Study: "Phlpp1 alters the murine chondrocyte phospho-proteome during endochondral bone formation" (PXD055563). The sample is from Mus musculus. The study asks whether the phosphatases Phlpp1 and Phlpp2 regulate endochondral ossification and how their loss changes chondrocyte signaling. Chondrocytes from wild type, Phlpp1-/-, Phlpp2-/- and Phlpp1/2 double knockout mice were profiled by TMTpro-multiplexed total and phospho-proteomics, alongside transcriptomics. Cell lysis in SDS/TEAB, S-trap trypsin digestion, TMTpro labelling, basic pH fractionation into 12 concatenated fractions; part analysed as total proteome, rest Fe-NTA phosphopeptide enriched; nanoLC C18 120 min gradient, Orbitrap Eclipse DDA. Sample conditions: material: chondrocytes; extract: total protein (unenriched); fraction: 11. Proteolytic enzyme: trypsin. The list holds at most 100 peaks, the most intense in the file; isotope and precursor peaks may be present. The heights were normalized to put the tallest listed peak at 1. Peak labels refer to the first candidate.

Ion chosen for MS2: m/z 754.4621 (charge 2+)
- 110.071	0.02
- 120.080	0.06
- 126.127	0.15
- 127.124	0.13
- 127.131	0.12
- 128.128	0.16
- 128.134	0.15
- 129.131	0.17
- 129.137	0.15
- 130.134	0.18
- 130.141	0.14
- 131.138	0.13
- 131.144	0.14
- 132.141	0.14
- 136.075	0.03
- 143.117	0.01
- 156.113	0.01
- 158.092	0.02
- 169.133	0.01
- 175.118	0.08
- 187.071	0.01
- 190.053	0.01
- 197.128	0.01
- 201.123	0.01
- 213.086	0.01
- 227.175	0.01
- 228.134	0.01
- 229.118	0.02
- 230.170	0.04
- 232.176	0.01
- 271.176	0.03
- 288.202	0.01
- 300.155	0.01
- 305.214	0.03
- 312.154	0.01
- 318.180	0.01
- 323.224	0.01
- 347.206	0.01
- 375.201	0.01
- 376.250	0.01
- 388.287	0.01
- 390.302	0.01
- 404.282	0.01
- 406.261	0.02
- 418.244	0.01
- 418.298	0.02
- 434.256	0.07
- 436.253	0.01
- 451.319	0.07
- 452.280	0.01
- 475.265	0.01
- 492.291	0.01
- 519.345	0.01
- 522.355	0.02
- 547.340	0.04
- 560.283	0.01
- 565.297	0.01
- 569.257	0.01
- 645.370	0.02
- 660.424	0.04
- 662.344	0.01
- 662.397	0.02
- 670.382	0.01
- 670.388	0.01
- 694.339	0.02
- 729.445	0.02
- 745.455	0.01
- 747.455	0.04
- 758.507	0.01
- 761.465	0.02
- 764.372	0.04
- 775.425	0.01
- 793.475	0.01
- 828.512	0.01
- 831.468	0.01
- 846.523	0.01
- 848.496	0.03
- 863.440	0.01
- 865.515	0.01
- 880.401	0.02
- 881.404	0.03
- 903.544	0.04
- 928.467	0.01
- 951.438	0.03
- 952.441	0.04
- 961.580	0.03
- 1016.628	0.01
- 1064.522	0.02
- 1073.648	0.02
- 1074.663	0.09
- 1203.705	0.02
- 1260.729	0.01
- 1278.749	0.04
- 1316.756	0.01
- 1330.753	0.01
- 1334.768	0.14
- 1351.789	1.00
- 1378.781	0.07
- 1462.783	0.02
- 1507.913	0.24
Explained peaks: y1 +R = 175.12 | y2 +L = 288.20 | y4 +GF = 492.29 | y6 +GL = 662.40 | y7 +V = 761.47 | y8 +S = 848.50 | y9 +L = 961.58 | y10 +L = 1074.66 | b1 +[TMTpro]-E = 434.26 | b2 +L = 547.34 | b3 +L = 660.42 | b4 +S = 747.46 | b5 +V = 846.52 | b6 +G = 903.54 | b7 +L = 1016.63 | b8 +G = 1073.65 | y1-NH3 = 158.09 | y2-NH3 = 271.18 | y3-NH3 = 418.24 | y4-NH3 = 475.27 | y6-NH3 = 645.37 | y8-NH3 = 831.47 | b4-H2O = 729.45 | b5-H2O = 828.51 | a1 = 406.26 | a2 = 519.35 | precursor-H2O++ = 745.46 | precursor = 1507.91 | GLG internal = 228.13 | LGF internal = 318.18 | GLGF internal = 375.20 | F immonium = 120.08 | whole tag = 305.21 | reporter = 126.13 | reporter = 127.12 | reporter = 127.13 | reporter = 128.13 | reporter = 128.13 | reporter = 129.13 | reporter = 129.14 | reporter = 130.13 | reporter = 130.14 | reporter = 131.14 | reporter = 131.14 | reporter = 132.14
Possible peptides: {"[TMTpro]-ELLSVGLGFLR": "99%"}
PTMs: a TMTpro tag on the N-terminus | Calculated mass: 1506.9095 Da | Explained intensity: 59% | Backbone bonds with an ion: 10 of 10 | Precursor neutral mass: 1506.910 Da | Residues whose order the peaks leave open: none